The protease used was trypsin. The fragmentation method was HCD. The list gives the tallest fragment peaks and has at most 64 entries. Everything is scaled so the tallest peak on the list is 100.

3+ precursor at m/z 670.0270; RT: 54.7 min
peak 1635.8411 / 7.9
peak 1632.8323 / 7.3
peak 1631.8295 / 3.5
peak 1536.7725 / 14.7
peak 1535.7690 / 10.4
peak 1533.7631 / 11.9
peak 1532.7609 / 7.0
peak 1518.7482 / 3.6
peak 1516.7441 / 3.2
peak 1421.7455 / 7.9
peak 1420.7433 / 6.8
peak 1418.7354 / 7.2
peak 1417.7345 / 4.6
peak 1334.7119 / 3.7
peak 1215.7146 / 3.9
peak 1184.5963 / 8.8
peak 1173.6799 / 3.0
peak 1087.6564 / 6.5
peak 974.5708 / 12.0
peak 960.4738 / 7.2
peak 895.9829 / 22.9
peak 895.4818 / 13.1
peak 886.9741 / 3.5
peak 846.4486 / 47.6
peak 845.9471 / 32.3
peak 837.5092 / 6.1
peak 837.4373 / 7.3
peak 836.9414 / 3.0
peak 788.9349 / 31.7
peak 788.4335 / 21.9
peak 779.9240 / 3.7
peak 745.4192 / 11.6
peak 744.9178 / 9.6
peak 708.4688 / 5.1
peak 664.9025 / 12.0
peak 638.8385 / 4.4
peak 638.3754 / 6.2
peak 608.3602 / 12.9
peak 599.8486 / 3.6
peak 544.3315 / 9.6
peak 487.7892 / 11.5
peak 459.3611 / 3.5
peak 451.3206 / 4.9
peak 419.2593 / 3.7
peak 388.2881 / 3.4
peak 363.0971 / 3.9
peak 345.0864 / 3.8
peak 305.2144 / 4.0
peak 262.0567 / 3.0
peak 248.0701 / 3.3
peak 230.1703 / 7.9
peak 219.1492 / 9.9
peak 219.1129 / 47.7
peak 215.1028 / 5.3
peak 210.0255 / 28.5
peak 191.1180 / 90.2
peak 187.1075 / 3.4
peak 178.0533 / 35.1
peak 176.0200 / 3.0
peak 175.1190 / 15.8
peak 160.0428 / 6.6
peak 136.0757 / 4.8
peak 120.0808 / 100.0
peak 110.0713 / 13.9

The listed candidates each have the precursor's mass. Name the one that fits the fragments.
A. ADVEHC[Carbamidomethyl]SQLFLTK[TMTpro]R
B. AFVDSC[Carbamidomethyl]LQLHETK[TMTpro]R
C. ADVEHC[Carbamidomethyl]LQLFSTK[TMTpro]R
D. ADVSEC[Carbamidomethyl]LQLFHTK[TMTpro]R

B, that is, AFVDSC[Carbamidomethyl]LQLHETK[TMTpro]R.

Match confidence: 99%
Annotated peaks: 175.12: y1 | 708.47: y3 | 837.51: y4 | 419.26: y4++ | 974.57: y5 | 487.79: y5++ | 1087.66: y6 | 544.33: y6++ | 1215.71: y7 | 608.36: y7++ | 664.90: y8++ | 744.92: y9++ | 788.43: y10++ | 845.95: y11++ | 895.48: y12++ | 219.11: b2 | 599.85: y7-NH3++ | 779.92: y10-NH3++ | 836.94: y11-H2O++ | 837.44: y11-NH3++ | 886.97: y12-NH3++ | 191.12: a2 | 187.11: VD-CO internal | 215.10: VD internal | 248.07: SC[Carbamidomethyl] internal | 345.09: DSC[Carbamidomethyl]-H2O internal | 363.10: DSC[Carbamidomethyl] internal | 110.07: immonium H | 120.08: immonium F | 305.21: tag ion | 745.42: y9++ iso1 | 788.93: y10++ iso1 | 846.45: y11++ iso1 | 895.98: y12++ iso1